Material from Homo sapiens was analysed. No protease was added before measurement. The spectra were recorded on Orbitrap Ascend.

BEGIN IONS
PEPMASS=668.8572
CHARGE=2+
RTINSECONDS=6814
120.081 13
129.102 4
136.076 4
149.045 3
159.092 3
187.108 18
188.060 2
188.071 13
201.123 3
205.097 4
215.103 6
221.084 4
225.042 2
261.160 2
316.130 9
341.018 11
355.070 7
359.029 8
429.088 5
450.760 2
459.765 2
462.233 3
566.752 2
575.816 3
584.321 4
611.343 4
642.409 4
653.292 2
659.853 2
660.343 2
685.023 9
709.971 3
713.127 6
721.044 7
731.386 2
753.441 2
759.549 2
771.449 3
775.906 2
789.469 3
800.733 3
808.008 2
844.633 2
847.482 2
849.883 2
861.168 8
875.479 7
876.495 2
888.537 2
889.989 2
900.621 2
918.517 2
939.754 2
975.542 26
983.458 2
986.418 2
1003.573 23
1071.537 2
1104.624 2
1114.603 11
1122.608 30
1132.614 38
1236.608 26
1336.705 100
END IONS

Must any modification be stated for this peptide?
The answer is no.

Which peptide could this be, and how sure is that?
DVFPRLFKEW
Certainty: 99%

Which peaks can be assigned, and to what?
120.081 F immonium | 159.092 W immonium | 187.108 a2+ | 205.097 y1+ | 215.103 b2+ | 261.160 LF internal | 316.130 y2-H2O+ | 462.233 y3+ | 611.343 y9++ | 642.409 PRLFK internal | 659.853 precursor-H2O++ | 660.343 precursor-NH3++ | 771.449 PRLFKE internal | 847.482 a7+ | 875.479 b7+ | 975.542 y7+ | 1003.573 b8+ | 1104.624 a9+ | 1114.603 b9-H2O+ | 1122.608 y8+ | 1132.614 b9+ | 1336.705 precursor+